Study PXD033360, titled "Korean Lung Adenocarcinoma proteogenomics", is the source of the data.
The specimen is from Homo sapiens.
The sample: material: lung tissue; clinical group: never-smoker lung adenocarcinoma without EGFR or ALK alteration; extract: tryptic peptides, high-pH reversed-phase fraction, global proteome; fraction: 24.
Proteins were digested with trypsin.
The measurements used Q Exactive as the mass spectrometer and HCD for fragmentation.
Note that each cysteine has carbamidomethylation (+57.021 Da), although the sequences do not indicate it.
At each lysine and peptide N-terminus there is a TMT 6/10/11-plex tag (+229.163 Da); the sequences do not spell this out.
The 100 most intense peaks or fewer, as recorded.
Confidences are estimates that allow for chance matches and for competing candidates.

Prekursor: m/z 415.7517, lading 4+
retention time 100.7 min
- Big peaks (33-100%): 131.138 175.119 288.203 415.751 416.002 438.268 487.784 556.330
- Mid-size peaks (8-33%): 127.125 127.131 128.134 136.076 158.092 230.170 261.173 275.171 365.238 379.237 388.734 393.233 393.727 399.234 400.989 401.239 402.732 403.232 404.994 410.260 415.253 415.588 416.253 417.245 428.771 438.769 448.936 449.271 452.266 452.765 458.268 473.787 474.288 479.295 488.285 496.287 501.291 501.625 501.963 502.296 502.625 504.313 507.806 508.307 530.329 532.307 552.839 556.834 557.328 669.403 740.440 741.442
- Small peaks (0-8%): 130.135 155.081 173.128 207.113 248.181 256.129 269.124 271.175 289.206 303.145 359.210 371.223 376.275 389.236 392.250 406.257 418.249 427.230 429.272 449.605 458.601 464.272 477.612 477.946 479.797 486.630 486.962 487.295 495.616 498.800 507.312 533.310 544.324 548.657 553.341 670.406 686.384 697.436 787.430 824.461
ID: YRPGTVALREIR, probability 99%
Chemical formula: C71[13C]4H127N22[15N]O19
Theoretical neutral mass: 1658.9783 Da
Precursor error: -0.4 ppm
Share of listed intensity explained: 65%
Bond coverage: 10 of 11
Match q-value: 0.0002
Neutral mass: 1658.978 Da
Matched peaks: 175.119 is y1, 288.203 is y2, 379.237 is y6++, 428.771 is y7++, 479.295 is y8++, 507.806 is y9++, 556.330 is y10++, 371.223 is y10+++, 393.233 is b1, 275.171 is b2++, 402.732 is b5++, 452.266 is b6++, 487.784 is b7++, 544.324 is b8++, 458.268 is b10+++, 158.092 is y1-NH3, 271.175 is y2-NH3, 399.234 is y3-H2O, 669.403 is y5-NH3, 740.440 is y6-NH3, 498.800 is y9-H2O++, 532.307 is b2-NH3, 686.384 is b4-NH3, 787.430 is b5-NH3, 393.727 is b5-H2O++, 365.238 is a1, 415.751 is p++++, 155.081 is internal PG, 256.129 is internal PGT, 136.076 is immonium Y, 230.170 is cleaved tag, 127.125 is tag reporter, 127.131 is tag reporter, 128.134 is tag reporter, 130.135 is tag reporter, 131.138 is tag reporter, 289.206 is y2 isotope, 403.232 is b5++ isotope, 416.002 is p++++ isotope, 416.253 is p++++ 2nd isotope, 429.272 is y7++ isotope, 452.765 is b6++ isotope, 458.601 is b10+++ isotope, 479.797 is y8++ isotope, 488.285 is b7++ isotope, 508.307 is y9++ isotope, 533.310 is b2-NH3 isotope, 556.834 is y10++ isotope, 670.406 is y5-NH3 isotope, 741.442 is y6-NH3 isotope